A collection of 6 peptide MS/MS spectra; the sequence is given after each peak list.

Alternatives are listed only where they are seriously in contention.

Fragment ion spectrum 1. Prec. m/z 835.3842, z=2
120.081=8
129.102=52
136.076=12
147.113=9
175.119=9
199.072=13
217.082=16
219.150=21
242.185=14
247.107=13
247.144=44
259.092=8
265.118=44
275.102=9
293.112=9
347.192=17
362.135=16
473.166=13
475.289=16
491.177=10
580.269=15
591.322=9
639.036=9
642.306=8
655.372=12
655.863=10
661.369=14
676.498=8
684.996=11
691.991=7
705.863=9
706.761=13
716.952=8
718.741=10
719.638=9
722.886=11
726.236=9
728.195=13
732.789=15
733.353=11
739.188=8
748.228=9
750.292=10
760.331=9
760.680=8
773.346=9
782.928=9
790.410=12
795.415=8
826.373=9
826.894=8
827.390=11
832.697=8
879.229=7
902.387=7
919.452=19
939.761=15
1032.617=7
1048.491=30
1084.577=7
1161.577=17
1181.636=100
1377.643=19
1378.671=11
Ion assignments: 147.113 (y1 +K); 347.192 (y3 +AE); 475.289 (y4 +K); 661.369 (y5 +W); 790.410 (y6 +E); 919.452 (y7 +E); 1048.491 (y8 +E); 1161.577 (y9 +L); 1377.643 (y11 +SE); 293.112 (b2 +EY); 129.102 (y1-H2O); 275.102 (b2-H2O); 362.135 (b3-H2O); 491.177 (b4-H2O); 265.118 (a2); 826.373 (p-H2O++); 136.076 (immonium Y)
Proposed sequence: EYSELEEEWKAEK
Estimated confidence: secure, 99%

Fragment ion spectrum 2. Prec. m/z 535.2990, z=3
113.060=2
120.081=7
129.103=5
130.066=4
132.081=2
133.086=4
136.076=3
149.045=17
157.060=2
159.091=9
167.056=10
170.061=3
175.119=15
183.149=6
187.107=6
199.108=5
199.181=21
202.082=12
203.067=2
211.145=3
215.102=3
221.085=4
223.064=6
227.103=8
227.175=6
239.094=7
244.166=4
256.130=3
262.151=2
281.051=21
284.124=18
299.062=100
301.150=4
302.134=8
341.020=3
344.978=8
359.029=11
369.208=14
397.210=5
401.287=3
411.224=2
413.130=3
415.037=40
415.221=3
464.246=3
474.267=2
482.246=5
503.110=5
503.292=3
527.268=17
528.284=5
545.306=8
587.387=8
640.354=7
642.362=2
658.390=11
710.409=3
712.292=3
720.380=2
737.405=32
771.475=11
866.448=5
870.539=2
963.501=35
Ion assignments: 175.119 (y1 +R); 527.268 (y5); 640.354 (y6 +L); 737.405 (y7 +P); 369.208 (y7++); 866.448 (y8 +E); 963.501 (y9 +P); 227.175 (b2 +LI); 720.380 (y7-NH3); 411.224 (b4-H2O); 199.181 (a2); 284.124 (int DSV-H2O); 302.134 (int DSV); 397.210 (int EPLG); 415.221 (int IDSV)
Proposed sequence: LIDSVIPEPLGSAHR
Estimated confidence: secure, 99%

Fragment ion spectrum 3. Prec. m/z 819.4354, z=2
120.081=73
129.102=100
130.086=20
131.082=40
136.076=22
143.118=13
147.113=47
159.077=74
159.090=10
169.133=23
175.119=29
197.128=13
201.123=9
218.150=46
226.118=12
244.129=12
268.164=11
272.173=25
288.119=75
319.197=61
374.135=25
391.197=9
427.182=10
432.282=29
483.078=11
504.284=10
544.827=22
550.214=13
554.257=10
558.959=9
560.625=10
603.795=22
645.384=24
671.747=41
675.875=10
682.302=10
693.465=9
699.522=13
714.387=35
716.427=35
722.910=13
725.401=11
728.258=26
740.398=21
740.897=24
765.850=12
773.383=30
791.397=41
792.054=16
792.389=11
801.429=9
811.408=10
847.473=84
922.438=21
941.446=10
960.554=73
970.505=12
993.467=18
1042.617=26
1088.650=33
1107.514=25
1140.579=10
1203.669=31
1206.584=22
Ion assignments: 147.113 (y1 +K); 218.150 (y2 +A); 319.197 (y3 +T); 432.282 (y4 +L); 716.427 (y7 +ANV); 847.473 (y8 +M); 960.554 (y9 +L); 1088.650 (y10 +K); 544.827 (y10++); 1203.669 (y11 +D); 675.875 (y12++ +F); 740.398 (y13++ +E); 159.077 (b2 +SA); 288.119 (b3 +E); 550.214 (b5 +FD); 791.397 (b7 +KL); 922.438 (b8 +M); 993.467 (b9 +A); 1107.514 (b10 +N); 554.257 (b10++); 1206.584 (b11 +V); 603.795 (b11++); 129.102 (y1-H2O); 130.086 (y1-NH3); 201.123 (y2-NH3); 773.383 (b7-H2O); 131.082 (a2); 244.129 (int DK); 391.197 (int FDK); 504.284 (int FDKL); 120.081 (immonium F); 740.897 (y13++ iso1)
Proposed sequence: SAEFDKLMANVLTAK
Estimated confidence: secure, 99%

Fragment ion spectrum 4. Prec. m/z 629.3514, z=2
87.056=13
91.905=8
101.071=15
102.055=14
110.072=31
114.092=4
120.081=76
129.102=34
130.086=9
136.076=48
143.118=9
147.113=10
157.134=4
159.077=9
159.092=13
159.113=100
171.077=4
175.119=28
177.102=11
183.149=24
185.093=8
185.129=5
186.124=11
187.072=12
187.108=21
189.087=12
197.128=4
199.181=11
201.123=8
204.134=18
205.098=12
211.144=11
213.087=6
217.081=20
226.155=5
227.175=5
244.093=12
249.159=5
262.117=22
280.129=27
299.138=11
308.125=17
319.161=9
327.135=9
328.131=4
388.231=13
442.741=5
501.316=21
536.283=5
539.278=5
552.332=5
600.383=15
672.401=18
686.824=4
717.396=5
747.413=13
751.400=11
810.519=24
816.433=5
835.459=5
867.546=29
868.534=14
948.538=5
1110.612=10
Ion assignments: 175.119 (y1 +R); 388.231 (y4 +GGV); 501.316 (y5 +I); 600.383 (y6 +V); 810.519 (y8 +PL); 867.546 (y9 +G); 205.098 (b2 +FG); 262.117 (b3 +G); 177.102 (a2); 244.093 (int GGE); 102.055 (immonium E); 120.081 (immonium F)
Proposed sequence: FGGEGPLVIGGVR
Estimated confidence: secure, 99%

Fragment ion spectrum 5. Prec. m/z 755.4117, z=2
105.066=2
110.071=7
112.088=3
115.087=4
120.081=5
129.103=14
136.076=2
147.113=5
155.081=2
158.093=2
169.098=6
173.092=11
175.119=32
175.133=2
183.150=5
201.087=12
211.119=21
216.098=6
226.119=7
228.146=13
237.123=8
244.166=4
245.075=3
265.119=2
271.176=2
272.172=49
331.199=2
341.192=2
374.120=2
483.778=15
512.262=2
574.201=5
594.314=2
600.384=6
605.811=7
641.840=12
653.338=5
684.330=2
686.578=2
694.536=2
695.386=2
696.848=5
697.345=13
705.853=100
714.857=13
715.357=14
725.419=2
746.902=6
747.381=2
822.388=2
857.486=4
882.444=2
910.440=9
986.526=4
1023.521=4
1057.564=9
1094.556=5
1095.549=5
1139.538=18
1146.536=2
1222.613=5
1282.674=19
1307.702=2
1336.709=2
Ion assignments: 175.119 (y1 +R); 600.384 (y5); 857.486 (y7 +QE); 986.526 (y8 +E); 1057.564 (y9 +A); 1282.674 (y11 +PQ); 641.840 (y11++); 228.146 (b2 +AR); 653.338 (b6); 910.440 (b8 +QE); 1023.521 (b9 +L); 512.262 (b9++); 1094.556 (b10 +A); 1222.613 (b11 +Q); 158.093 (y1-NH3); 271.176 (y2-NH3); 211.119 (b2-NH3); 882.444 (a8); 746.902 (p-NH3++); 112.088 (immonium R-NH3)
Proposed sequence: ARPQAEQELAQLR
Estimated confidence: secure, 99%

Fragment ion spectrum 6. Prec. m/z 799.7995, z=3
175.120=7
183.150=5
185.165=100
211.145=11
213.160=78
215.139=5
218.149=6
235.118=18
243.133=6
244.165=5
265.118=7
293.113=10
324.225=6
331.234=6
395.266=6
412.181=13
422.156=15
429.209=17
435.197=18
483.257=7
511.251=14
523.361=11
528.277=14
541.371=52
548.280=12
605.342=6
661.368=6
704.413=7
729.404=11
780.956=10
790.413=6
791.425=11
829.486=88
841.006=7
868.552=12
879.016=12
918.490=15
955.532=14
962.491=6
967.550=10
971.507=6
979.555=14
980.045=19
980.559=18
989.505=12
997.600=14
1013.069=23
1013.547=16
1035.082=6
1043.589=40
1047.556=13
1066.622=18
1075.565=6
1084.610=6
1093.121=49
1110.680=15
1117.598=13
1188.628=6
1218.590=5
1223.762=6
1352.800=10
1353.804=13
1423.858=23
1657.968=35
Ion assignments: 218.149 (y2 +AK); 331.234 (y3 +L); 541.371 (y5 +PI); 868.552 (y8 +QAK); 997.600 (y9 +E); 1110.680 (y10 +L); 1223.762 (y11 +I); 1352.800 (y12 +E); 1423.858 (y13 +A); 780.956 (y14++ +H); 1657.968 (y15 +P); 829.486 (y15++); 879.016 (y16++ +V); 979.555 (y18++ +SN); 1043.589 (y20++ +GA); 1093.121 (y21++ +V); 213.160 (b2 +LV); 980.559 (y9-NH3); 1035.082 (y20-NH3++); 1084.610 (y21-NH3++); 185.165 (a2); 183.150 (int PI-CO); 211.145 (int PI); 215.139 (int EI-CO); 235.118 (int PH); 243.133 (int EI); 324.225 (int PIL); 395.266 (int PILA); 435.197 (int PHAE); 548.280 (int PHAEI); 661.368 (int PHAEIL); 1353.804 (y12 iso1)
Proposed sequence: LVVGASNVPHAEILEQAKPILAK
Estimated confidence: secure, 99%

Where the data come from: Digestion was done with trypsin. Spectra were acquired by HCD fragmentation; the instrument was Q Exactive HF.